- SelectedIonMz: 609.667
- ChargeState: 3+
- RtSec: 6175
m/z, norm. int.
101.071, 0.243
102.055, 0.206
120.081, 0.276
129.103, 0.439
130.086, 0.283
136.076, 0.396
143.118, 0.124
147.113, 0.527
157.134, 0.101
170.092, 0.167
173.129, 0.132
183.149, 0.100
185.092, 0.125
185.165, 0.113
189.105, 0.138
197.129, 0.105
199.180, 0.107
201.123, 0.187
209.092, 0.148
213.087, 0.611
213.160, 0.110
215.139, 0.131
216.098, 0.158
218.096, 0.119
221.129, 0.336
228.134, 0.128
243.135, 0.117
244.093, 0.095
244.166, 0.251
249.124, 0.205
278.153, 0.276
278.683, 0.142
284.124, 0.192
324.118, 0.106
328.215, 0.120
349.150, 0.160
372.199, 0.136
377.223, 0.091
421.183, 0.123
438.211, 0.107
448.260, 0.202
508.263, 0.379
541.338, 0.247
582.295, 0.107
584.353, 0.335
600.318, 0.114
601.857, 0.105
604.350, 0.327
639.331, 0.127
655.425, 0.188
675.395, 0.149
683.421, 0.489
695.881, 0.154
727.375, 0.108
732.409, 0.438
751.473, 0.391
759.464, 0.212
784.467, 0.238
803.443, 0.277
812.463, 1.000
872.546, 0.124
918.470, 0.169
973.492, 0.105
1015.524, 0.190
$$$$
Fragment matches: 147.113: y1, 278.153: y2, 377.223: y3, 448.260: y4, 604.350: y6, 732.409: y8, 803.443: y9, 918.470: y10, 1015.524: y11, 508.263: y11^2, 216.098: b2, 372.199: b3, 584.353: b5, 683.421: b6, 812.463: b7, 129.103: y1-18, 130.086: y1-17, 655.425: a6, 784.467: a7, 228.134: AGV internal, 244.093: DAG internal, 284.124: PDA internal, 101.071: imm(Q), 102.055: imm(E)
Peptide matches: {"SQRVLVEPDAGAGVAVMK": 0.99}
Mods: none | Formula: C78H135N23O25S | Cleavages seen: 13 of 17 | Protein: Enoyl-CoA delta isomerase 1, mitochondrial (ECI1, P42126) | Order taken from the database: S1-Q2, V4-L5, G11-A12, G13-V14

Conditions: organism=Homo sapiens. Precursors were fragmented using HCD.